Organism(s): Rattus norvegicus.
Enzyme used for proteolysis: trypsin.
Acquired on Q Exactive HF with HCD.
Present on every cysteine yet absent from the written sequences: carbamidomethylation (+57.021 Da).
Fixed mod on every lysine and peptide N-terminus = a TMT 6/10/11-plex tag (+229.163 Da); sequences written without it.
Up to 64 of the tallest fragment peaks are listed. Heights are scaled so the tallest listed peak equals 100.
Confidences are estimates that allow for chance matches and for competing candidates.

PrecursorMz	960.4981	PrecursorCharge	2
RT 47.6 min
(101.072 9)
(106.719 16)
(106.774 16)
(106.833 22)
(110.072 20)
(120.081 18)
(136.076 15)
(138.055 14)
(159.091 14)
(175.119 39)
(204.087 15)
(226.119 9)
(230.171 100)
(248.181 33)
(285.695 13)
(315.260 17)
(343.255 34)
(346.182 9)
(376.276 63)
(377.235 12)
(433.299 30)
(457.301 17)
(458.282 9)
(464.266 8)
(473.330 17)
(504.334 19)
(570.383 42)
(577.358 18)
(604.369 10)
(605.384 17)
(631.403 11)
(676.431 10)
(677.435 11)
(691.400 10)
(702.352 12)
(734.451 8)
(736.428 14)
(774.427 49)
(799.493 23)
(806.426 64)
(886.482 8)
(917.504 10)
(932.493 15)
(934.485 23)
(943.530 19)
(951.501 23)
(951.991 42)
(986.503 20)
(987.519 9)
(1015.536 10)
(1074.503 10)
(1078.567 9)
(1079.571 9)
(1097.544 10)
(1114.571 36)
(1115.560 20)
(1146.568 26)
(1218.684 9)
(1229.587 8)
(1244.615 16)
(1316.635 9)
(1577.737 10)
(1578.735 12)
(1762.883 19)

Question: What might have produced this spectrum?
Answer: LNFSDQPDLAQWTR 0.99

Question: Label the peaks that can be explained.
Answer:
230.171 whole tag
806.426 b5
774.427 y6
951.991 precursor-NH3^2+
175.119 y1
1114.571 y9
343.255 b1
1146.568 b8
934.485 b6
986.503 y8
120.081 Imm-F
457.301 b2
315.260 a1
159.091 Imm-W
1578.735 y13 M+1
1097.544 y9-NH3
604.369 b3
691.400 b4
1577.737 y13
1316.635 y11
101.072 Imm-Q
1229.587 y10

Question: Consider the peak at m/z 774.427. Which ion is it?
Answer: At m/z 774.427: y6, corresponding to the last 6 residues (LAQWTR), charge 1+.